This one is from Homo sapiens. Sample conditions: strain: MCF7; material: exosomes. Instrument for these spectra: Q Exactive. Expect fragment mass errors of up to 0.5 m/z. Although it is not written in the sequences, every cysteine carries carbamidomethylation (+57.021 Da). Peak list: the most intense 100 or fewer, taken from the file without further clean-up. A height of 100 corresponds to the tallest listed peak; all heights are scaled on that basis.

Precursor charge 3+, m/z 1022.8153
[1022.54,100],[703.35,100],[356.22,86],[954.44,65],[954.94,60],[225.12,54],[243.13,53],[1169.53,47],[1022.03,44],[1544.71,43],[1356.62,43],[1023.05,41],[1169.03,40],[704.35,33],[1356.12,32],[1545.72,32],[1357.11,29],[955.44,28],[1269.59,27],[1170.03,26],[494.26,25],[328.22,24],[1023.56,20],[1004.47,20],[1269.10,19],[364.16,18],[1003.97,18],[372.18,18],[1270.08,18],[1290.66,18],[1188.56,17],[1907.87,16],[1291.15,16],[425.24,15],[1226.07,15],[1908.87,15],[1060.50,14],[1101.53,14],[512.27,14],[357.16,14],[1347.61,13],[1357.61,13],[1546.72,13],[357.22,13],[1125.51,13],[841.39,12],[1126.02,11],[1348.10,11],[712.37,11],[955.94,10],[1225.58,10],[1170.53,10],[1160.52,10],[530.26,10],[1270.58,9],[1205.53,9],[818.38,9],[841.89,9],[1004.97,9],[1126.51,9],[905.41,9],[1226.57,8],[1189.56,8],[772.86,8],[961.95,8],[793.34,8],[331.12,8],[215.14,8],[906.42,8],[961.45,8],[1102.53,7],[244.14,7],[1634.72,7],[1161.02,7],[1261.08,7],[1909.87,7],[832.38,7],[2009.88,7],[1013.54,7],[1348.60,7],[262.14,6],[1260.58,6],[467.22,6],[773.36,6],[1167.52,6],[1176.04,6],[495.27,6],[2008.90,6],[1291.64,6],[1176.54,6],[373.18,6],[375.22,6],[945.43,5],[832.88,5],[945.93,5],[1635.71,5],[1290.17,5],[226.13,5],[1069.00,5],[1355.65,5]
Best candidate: unknown
Observed mass: 3065.424 Da